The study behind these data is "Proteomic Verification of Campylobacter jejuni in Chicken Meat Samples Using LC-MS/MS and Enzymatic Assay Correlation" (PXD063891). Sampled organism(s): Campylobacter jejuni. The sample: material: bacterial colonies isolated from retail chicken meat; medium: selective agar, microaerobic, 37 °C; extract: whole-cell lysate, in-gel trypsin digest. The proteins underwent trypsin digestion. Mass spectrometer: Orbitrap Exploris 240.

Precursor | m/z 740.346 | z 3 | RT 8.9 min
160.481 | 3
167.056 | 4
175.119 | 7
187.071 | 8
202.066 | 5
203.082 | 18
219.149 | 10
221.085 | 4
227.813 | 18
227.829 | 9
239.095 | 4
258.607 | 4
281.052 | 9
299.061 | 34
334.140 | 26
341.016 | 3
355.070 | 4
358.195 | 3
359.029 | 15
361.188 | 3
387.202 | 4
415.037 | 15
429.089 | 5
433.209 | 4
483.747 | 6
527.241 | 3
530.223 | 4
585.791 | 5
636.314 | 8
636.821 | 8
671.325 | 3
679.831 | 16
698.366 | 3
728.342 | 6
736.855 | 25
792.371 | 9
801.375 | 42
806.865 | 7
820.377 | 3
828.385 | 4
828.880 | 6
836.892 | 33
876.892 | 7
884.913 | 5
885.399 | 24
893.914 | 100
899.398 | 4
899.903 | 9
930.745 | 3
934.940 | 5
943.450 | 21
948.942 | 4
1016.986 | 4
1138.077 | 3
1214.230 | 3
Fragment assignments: 175.119 is y1 +R, 358.195 is y6++, 483.747 is y8++ +HN, 585.791 is y10++ +GF, 636.314 is y11++ +T, 679.831 is y12++ +S, 736.855 is y13++ +N, 801.375 is y14++ +E, 836.892 is y15++ +A, 893.914 is y16++ +N, 943.450 is y17++ +V, 1016.986 is y18++ +F, 187.071 is b2 +AD, 334.140 is b3 +F, 433.209 is b4 +V, 671.325 is y12-NH3++, 728.342 is y13-NH3++, 792.371 is y14-H2O++, 828.385 is y15-NH3++, 884.913 is y16-H2O++, 885.399 is y16-NH3++, 934.940 is y17-NH3++, 530.223 is b5-NH3, 361.188 is internal-FVN, 636.821 is y11++ iso1, 828.880 is y15-NH3++ iso1
Ranked matches:
  ADFVNAENSTGFHNPREASR - 0.99
Mods: none | Elemental formula: C93H139N31O33 | Calculated monoisotopic mass: 2218.0152 Da | Matched intensity: 64% | Cleavages seen: 12 of 19 | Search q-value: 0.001 | Measured neutral mass: 2218.016 Da | Residues the ladder does not order: A1-D2, G11-F12, H13-N14, P15-S19